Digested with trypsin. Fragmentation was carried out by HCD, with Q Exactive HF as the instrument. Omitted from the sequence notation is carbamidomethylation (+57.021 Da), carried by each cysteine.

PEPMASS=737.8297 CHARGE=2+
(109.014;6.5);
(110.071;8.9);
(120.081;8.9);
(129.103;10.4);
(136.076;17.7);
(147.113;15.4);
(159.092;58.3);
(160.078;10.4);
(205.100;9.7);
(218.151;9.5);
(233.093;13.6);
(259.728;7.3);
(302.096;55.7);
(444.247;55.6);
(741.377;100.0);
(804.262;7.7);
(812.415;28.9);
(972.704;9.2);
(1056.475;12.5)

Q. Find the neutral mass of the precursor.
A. The m/z less the proton mass (1.00728), all multiplied by 2, is 1473.645 Da.

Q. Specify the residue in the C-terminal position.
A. Lysine, K.

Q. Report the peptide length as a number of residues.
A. Residues: 13.

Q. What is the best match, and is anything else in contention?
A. MTWDEAPAEPEAK - 99%

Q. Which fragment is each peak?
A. 741.377 y7, 159.092 imm W, 444.247 y4, 812.415 y8, 147.113 y1, 233.093 b2, 1056.475 y10, 129.103 y1-H2O, 205.100 a2, 218.151 y2

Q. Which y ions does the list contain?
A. y1, y2, y4, y7, y8 and y10.

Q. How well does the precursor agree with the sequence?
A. Calculation gives m/z 737.8296, hence an error of +0.2 ppm.

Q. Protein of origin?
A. Serine/threonine-protein kinase AFC3 (AFC3, P51568), residues 20 to 32; the same sequence is also encoded elsewhere (other genes: 4).